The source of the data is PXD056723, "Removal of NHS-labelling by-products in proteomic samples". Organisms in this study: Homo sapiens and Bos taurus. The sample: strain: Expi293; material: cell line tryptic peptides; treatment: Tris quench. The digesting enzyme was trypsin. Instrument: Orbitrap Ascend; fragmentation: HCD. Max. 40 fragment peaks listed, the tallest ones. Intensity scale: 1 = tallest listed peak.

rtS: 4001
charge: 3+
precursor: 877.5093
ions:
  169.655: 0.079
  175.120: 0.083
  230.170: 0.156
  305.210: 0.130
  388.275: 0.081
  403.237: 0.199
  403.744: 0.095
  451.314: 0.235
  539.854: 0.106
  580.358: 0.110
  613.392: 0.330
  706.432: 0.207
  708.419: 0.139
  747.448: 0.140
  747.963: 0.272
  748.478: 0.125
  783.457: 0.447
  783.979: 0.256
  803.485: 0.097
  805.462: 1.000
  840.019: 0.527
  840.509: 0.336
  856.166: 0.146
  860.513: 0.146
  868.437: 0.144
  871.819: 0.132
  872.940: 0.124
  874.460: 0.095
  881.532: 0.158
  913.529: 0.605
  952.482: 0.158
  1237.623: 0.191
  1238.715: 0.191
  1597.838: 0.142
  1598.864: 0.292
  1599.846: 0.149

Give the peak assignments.
- cleaved tag, 305.210
- y5++, 403.237
- y1, 451.314
- b4++, 539.854
- y2, 580.358
- b5++, 613.392
- y4, 708.419
- b8++, 747.963
- y5, 805.462
- b10++, 840.019
- prec-NH3+++, 871.819
- b11++, 913.529

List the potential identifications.
(tmtpro)-LK(tmtpro)EVFPTAALM(ox)PGAEK(tmtpro)
Est. probability: 99%
Next best: none

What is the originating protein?
Pseudouridine-5'-phosphatase (PUDP, Q08623, Homo sapiens), residues 82 to 97.

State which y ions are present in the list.
y1, y2, y4 and y5.